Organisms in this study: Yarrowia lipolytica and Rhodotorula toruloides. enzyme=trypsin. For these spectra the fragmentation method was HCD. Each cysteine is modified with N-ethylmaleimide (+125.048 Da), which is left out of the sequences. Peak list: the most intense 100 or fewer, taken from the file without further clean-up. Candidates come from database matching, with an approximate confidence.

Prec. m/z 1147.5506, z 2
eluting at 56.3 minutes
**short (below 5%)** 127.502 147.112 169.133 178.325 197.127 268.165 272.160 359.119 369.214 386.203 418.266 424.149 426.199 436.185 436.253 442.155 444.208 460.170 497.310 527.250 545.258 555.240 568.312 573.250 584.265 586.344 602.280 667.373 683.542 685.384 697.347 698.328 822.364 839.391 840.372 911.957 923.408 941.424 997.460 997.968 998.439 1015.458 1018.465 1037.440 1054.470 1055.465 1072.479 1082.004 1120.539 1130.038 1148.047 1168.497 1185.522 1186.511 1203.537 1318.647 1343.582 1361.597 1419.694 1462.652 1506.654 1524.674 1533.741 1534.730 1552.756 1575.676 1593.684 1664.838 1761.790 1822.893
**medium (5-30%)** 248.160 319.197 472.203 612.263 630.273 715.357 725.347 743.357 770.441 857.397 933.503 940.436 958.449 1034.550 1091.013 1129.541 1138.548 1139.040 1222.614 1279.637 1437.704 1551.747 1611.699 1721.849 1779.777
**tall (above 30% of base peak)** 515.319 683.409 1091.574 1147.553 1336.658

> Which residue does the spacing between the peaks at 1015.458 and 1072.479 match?
The separation is 57.021, consistent with glycine (G) at residue mass 57.021.

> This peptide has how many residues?
Length: 24 residues.

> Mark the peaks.
1147.553 is precursor++, 515.319 is y5, 683.409 is y7, 1336.658 is y14, 1091.574 is y11, 1551.747 is y16, 770.441 is y8, 1437.704 is y15, 1138.548 is precursor-H2O++, 319.197 is y3, 1279.637 is y13, 933.503 is y9, 1721.849 is y18, 1222.614 is y12, 743.357 is b8, 248.160 is y2, 1139.040 is precursor-H2O++ iso1, 1034.550 is y10, 630.273 is b7, 857.397 is b9, 472.203 is b5, 612.263 is b7-H2O, 958.449 is b10, 1779.777 is b19, 725.347 is b8-H2O, 1611.699 is b17, 1091.013 is y23++, 715.357 is a8, 940.436 is b10-H2O, 1822.893 is y19, 1593.684 is b17-H2O, 359.119 is internal GEGD, 1203.537 is b13, 1664.838 is y17, 555.240 is b6-H2O, 1533.741 is y16-H2O, 1148.047 is precursor++ iso1, 147.112 is y1, 1524.674 is b16, 573.250 is b6, 840.372 is b9-NH3, 268.165 is internal APV, 1506.654 is b16-H2O, 911.957 is y19++, 1419.694 is y15-H2O, 444.208 is a5, 941.424 is b10-NH3, 839.391 is b9-H2O, 1318.647 is y14-H2O, 1185.522 is b13-H2O, 1082.004 is y23-H2O++, 197.127 is internal PV, 169.133 is internal PV-CO, 1343.582 is b15-H2O, 1015.458 is b11, 1072.479 is b12, 1361.597 is b15, 497.310 is y5-H2O, 386.203 is internal TGLN, 1761.790 is b19-H2O, 545.258 is a6, 998.439 is b11-NH3, 997.460 is b11-H2O, 1552.756 is y16 iso1, 1055.465 is b12-NH3, 369.214 is internal PVAT, 436.253 is internal PAPVA, 602.280 is a7, 1054.470 is b12-H2O, 418.266 is y4, 272.160 is a3

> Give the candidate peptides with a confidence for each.
IGEGDTGLNTGGMGTYSPAPVATK (confidence 99%)

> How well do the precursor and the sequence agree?
A theoretical m/z of 1147.5521 puts the error at -1.3 ppm.